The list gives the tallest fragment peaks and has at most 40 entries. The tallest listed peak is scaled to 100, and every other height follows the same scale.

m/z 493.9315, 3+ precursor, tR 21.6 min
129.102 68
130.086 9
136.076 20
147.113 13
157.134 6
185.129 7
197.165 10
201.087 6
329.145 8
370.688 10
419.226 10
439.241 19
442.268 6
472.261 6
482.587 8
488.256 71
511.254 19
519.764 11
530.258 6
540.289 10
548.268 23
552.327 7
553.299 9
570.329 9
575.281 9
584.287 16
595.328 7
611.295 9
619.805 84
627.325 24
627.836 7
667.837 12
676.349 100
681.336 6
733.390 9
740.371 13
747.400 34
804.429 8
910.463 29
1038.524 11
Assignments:
147.113  y1
419.226  y4
548.268  y5
747.400  y7
910.463  y8
1038.524  y9
519.764  y9++
584.287  y10++
619.805  y11++
676.349  y12++
442.268  b4
570.329  b5
733.390  b6
804.429  b7
129.102  y1-H2O
130.086  y1-NH3
530.258  y5-H2O
511.254  y9-NH3++
575.281  y10-H2O++
611.295  y11-NH3++
667.837  y12-NH3++
553.299  b5-NH3
488.256  p-NH3+++
157.134  internal LA-CO
185.129  internal LA
201.087  internal AE
329.145  internal AEQ
136.076  imm Y
Putative peptide: KLAEQYAKENGTK [high]
Modified residues: none | Formula: C64H106N18O22 | Theoretical neutral mass: 1478.7729 Da | Precursor error: -0.2 ppm | Intensity explained: 83% | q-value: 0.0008

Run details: Sample species: Homo sapiens. The study maps HLA class I peptides presented by primary hepatocytes isolated from liver tissue of patients with HBV infection and/or hepatocellular carcinoma, to find HBV-derived and tumour-associated antigen peptides for immunotherapy. Hepatocytes from tumour-free and tumour tissues were isolated without perfusion, HLA-I complexes were immunoprecipitated, and the eluted peptides were identified by LC-MS/MS. Conditions of this sample: extract: HLA-I bound peptides (immunoprecipitation). Digestion enzyme: none used. Instrument: Orbitrap Fusion Lumos, HCD.